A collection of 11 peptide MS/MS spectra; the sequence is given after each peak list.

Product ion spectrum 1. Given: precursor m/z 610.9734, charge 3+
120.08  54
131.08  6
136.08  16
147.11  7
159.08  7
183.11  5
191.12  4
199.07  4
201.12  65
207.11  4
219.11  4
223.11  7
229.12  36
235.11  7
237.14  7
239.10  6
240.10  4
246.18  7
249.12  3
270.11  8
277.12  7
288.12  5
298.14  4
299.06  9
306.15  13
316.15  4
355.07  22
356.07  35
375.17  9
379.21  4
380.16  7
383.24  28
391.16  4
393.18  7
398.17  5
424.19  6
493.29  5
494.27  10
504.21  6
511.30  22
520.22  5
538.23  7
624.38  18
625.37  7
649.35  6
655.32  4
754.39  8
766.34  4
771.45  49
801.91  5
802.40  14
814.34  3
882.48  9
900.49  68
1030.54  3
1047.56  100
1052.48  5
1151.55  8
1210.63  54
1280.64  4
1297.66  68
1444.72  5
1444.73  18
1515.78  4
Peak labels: Imm-F 120.08; int. SA-CO 131.08; Imm-Y 136.08; y1+ 147.11; int. SA 159.08; int. AF-CO 191.12; a2+ 201.12; int. FS-CO 207.11; int. AF 219.11; b2+ 229.12; int. FS 235.11; int. HV 237.14; y2+ 246.18; int. FE-CO 249.12; int. ESA-H2O 270.11; int. FE 277.12; int. ESA 288.12; b3-H2O+ 298.14; int. SAF 306.15; b3+ 316.15; int. LQH 379.21; int. FSY-H2O 380.16; y3+ 383.24; int. SAFS 393.18; int. FSY 398.17; int. FEF 424.19; y4-H2O+ 493.29; y4-NH3+ 494.27; y4+ 511.30; y5+ 624.38; b7-H2O+ 766.34; y6+ 771.45; y13++ 801.91; y7-H2O+ 882.48; y7+ 900.49; y8-NH3+ 1030.54; y8+ 1047.56; y9+ 1210.63; y10-NH3+ 1280.64; y10+ 1297.66; y11+ 1444.73
Candidate: VESAFSYFEFLQHVK
Chance of being right: 0.99

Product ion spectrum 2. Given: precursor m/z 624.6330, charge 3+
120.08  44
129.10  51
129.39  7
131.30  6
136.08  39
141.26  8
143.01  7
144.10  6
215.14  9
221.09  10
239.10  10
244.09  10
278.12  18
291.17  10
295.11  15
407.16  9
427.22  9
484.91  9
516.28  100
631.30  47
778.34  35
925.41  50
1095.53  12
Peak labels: Imm-F 120.08; a2+ 129.10; Imm-Y 136.08; int. IT 215.14; int. NE 244.09; int. YN 278.12; y3+ 291.17; int. YNE 407.16; y5+ 516.28; y6+ 631.30; y7+ 778.34; y8+ 925.41; y10+ 1095.53
Candidate: GVYNEITGLFM[Oxidation]DPQSGK
Chance of being right: 0.90

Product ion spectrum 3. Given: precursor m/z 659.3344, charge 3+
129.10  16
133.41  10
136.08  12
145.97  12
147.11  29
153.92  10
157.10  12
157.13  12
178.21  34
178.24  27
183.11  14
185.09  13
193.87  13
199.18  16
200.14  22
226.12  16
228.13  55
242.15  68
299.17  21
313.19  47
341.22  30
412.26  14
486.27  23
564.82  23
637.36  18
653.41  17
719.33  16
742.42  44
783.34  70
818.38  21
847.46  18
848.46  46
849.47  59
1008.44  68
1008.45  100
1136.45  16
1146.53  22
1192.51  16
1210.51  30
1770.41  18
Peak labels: y1-H2O+ 129.10; y1+ 147.11; b3+ 242.15; int. AIN 299.17; b4+ 313.19; int. INL 341.22; int. IAIN 412.26; b7+ 653.41; y6+ 783.34; y8+ 1008.45; y10-H2O+ 1192.51; y10+ 1210.51
Candidate: AGIAINLIDSPQTM[Oxidation]DIC[Carbamidomethyl]K
Chance of being right: 0.90

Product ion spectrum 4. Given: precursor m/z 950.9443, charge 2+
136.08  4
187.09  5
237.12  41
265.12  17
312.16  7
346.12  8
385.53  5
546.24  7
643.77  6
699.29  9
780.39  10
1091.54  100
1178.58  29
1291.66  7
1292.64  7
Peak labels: Imm-Y 136.08; a2+ 237.12; b2+ 265.12; int. PVD 312.16; int. TDE 346.12; y7+ 780.39; y10+ 1091.54; y11+ 1178.58; y12+ 1291.66
Candidate: TYTDELSPVDSANDVFK
Chance of being right: 0.90

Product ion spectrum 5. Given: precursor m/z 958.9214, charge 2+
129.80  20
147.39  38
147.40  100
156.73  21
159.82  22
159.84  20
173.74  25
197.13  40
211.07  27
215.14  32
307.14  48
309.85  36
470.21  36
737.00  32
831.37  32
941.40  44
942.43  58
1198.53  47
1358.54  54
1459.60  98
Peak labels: b2-H2O+ 197.13; b2+ 215.14; y2+ 307.14; y3+ 470.21; y11+ 1358.54; y12+ 1459.60
Candidate: ITATATC[Carbamidomethyl]GDEGQELYC[Carbamidomethyl]K
Chance of being right: 0.90

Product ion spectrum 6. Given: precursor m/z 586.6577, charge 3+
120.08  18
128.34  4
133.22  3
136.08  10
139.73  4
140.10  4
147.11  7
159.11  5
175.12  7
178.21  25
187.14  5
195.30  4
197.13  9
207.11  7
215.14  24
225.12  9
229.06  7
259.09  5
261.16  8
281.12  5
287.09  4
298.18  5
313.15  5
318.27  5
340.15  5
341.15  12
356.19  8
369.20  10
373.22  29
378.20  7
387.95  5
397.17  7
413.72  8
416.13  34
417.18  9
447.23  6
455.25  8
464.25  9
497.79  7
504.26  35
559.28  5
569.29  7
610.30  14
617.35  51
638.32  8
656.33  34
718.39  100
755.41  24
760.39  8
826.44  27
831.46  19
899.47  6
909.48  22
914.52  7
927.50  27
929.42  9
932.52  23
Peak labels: y1+ 175.12; int. TL-CO 187.14; int. TL-H2O 197.13; int. TL 215.14; int. PTV 298.18; y3-NH3+ 356.19; b7-H2O++ 369.20; y3+ 373.22; b7++ 378.20; b8++ 413.72; b9-H2O++ 455.25; b9++ 464.25; y4+ 504.26; y5+ 617.35; b6-H2O+ 638.32; b6+ 656.33; y6+ 718.39; b7+ 755.41; b8+ 826.44; b9-H2O+ 909.48; y8-H2O+ 914.52; b9+ 927.50; y8+ 932.52
Candidate: TRAEPTVATLTLMPTR
Chance of being right: 0.99

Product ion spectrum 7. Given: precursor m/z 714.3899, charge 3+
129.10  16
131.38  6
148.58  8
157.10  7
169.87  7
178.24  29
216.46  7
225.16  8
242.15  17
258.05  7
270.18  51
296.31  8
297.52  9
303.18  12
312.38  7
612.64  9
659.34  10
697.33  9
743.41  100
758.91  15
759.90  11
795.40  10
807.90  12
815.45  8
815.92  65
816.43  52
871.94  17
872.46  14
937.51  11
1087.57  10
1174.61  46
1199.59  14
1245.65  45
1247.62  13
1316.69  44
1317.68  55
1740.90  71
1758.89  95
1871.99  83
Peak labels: a2+ 129.10; b2+ 157.10; int. IQ 242.15; b3+ 270.18; y2+ 303.18; y6+ 743.41; y14++ 758.91; y15++ 815.92; y9+ 1087.57; y10+ 1174.61; y11+ 1245.65; y12+ 1316.69; y12+ iso1 1317.68; y16-H2O+ 1740.90; y16+ 1758.89; y17+ 1871.99
Candidate: VGIIQNSIAASTDKPITEQR
Chance of being right: 0.99

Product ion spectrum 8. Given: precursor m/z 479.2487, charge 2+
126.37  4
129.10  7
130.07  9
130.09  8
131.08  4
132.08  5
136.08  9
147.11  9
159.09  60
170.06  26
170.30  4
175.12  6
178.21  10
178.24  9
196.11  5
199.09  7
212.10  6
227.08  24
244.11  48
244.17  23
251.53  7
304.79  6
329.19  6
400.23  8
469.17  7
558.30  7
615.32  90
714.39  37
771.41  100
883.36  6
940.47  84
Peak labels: Imm-W 159.09; y1+ 175.12; b2+ 244.11; y3+ 329.19; y4+ 400.23; y6+ 558.30; y7+ 615.32; y8+ 714.39; y9+ 771.41
Candidate: WGVGGTAGPR
Chance of being right: 0.99

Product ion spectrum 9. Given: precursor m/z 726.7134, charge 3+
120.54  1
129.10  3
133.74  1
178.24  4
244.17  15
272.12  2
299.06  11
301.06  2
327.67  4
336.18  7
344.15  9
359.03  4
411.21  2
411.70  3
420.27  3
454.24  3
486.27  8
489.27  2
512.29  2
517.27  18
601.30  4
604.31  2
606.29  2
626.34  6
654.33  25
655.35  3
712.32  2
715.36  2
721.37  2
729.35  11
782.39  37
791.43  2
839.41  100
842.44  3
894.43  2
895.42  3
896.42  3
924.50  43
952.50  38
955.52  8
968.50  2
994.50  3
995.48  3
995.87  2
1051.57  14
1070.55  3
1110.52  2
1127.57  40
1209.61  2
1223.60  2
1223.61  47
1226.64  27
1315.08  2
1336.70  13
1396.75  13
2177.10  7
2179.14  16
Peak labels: y1-H2O+ 129.10; y2+ 244.17; int. VGD 272.12; b6++ 327.67; b8-H2O++ 411.21; y4+ 486.27; b5+ 517.27; y5+ 601.30; a6+ 626.34; b6+ 654.33; y6-NH3+ 712.32; y6+ 729.35; b7+ 782.39; b8+ 839.41; y7+ 842.44; a9+ 924.50; b9+ 952.50; y8+ 955.52; b10+ 1051.57; y9+ 1070.55; y10+ 1127.57; y11-NH3+ 1209.61; b12+ 1223.61; y11+ 1226.64; b13+ 1336.70; y13+ 1396.75
Candidate: RTTSAHQGIVGDLLQDNQPK
Chance of being right: 0.99

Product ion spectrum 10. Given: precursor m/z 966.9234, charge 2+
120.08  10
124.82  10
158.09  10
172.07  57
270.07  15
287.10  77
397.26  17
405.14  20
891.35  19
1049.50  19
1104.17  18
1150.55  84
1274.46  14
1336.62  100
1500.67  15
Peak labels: Imm-F 120.08; b2+ 172.07; b3-NH3+ 270.07; b3+ 287.10; y3+ 397.26; y9+ 1049.50; y10+ 1150.55; y11+ 1336.62
Candidate: NGDFYWTDSTSDFHLK
Chance of being right: 0.90

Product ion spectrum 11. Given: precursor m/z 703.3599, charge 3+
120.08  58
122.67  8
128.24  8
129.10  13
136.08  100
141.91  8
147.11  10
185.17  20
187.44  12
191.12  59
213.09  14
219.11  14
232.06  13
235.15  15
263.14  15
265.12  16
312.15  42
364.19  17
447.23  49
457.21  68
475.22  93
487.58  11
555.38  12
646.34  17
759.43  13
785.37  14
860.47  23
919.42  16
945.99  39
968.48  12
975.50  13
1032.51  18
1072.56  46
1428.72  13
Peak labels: Imm-F 120.08; y1-H2O+ 129.10; y1+ 147.11; a2+ 191.12; b2+ 219.11; y6+ 646.34; y7+ 759.43; y8+ 860.47; y9+ 975.50; y10+ 1072.56; y14+ 1428.72
Candidate: AFPINHGPTTPDTLLEDAAK
Chance of being right: 0.90

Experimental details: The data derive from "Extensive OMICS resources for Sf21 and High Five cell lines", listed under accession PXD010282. The study's record names Spodoptera frugiperda and Trichoplusia ni. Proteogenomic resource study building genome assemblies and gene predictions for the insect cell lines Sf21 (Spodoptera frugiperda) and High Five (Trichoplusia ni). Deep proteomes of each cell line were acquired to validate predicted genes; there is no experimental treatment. Protease used: trypsin. The software merged each recognised isotope cluster into one peak at charge 1.